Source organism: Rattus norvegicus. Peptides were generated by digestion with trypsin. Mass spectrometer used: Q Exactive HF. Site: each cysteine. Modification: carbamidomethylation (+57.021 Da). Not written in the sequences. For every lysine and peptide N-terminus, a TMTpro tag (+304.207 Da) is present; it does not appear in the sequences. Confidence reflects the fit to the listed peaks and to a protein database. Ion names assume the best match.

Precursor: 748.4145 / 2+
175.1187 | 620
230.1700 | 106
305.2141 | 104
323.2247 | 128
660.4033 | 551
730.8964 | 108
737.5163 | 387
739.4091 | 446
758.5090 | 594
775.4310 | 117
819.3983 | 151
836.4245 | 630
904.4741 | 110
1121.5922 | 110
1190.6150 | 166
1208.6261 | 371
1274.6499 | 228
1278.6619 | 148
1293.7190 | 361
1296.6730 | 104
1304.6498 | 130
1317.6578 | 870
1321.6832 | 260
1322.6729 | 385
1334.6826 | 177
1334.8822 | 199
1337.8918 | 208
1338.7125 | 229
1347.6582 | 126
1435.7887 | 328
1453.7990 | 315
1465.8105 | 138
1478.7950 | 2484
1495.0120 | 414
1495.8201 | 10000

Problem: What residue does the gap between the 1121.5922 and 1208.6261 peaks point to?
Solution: Delta = 87.0339; match: serine (S) (residue mass 87.0320).

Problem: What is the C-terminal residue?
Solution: It is arginine (R).

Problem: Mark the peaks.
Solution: y1 +R = 175.1187, y6 = 660.4033, y7 +D = 775.4310, y8 +E = 904.4741, b4 = 836.4245, b7 +VVS = 1121.5922, b8 +S = 1208.6261, b4-NH3 = 819.3983, b8-H2O = 1190.6150, parent-H2O++ = 739.4091, parent = 1495.8201, tag ion = 305.2141

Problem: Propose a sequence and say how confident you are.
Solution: MREDVVSSIR
Chance of being right: 99%

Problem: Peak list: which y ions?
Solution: y1, y6, y7 and y8.